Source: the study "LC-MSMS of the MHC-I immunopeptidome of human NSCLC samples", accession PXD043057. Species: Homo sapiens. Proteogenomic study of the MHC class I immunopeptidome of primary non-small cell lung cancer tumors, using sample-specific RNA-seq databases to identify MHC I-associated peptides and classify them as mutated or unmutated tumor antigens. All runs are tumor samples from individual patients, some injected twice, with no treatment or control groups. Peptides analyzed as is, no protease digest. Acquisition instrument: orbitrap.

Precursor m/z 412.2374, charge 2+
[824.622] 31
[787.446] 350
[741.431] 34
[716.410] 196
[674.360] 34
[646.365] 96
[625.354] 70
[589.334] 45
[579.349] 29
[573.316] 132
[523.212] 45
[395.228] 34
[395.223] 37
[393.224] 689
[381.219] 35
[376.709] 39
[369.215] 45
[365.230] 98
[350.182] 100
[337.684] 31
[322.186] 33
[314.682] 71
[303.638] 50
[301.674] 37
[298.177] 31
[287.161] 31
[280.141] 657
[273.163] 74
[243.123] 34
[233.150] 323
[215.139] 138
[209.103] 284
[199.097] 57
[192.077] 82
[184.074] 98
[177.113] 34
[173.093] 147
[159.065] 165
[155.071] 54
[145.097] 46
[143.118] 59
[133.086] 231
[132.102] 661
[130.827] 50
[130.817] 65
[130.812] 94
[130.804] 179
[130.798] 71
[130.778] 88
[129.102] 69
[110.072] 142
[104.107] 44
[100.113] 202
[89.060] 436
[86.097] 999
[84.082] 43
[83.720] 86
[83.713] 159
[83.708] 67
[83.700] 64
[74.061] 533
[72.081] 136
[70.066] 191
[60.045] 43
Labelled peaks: 132.102 -> y1; 233.150 -> y2; 209.103 -> b2; 280.141 -> b3; 393.224 -> b4; 215.139 -> y2-H2O; 573.316 -> b6-H2O; 287.161 -> b6-H2O²⁺; 674.360 -> b7-H2O; 337.684 -> b7-H2O²⁺; 365.230 -> a4; 322.186 -> internal HAL; 70.066 -> imm. P; 74.061 -> imm. T; 86.097 -> imm. L/I; 110.072 -> imm. H
Best match: AHALPTTL, 99%
Theoretical neutral mass: 822.4600 Da; Bonds covered: 5 of 7; Organism: Homo sapiens; Order not fixed by the main ion series: A1-H2, P5-T6